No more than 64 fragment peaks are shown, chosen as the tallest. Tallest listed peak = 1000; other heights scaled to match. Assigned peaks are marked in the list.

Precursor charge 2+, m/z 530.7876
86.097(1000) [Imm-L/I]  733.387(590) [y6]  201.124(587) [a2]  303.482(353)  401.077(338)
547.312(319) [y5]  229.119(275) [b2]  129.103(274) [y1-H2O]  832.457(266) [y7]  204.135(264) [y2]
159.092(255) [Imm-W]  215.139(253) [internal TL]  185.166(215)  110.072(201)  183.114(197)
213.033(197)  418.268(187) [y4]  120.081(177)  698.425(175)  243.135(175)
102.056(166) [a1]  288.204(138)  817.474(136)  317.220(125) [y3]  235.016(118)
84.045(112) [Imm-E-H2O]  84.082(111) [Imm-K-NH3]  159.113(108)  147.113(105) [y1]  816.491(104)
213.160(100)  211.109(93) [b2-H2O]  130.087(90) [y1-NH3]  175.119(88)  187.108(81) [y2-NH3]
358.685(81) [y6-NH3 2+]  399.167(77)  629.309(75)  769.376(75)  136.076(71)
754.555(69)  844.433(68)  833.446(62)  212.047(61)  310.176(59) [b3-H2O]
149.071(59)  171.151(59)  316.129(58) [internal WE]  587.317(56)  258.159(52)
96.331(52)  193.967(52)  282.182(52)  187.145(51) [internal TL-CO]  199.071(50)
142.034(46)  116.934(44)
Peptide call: EVVWETLGK
Estimated confidence: 0.99
Alternatives: -
Calculated mass: 1059.5601 Da
Matched intensity: 58%
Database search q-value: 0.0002
Observed mass: 1059.561 Da
Order not fixed by the main ion series: E1-V2

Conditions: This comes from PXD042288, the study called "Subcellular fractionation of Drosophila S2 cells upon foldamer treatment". Sample species: Drosophila melanogaster. The study examines how synthetic foldamers that mimic double-stranded DNA affect the chromatin-bound proteome, with a focus on interference with the origin recognition complex. Drosophila cells were grown with 10 µM foldamer or without foldamer for 48 h, then separated into subcellular fractions for proteomic comparison. Experimental condition: material: cultured cells; medium: Schneider's Drosophila medium; time: 48 h. Digested with trypsin. Recorded with HCD fragmentation (instrument: Q Exactive HF).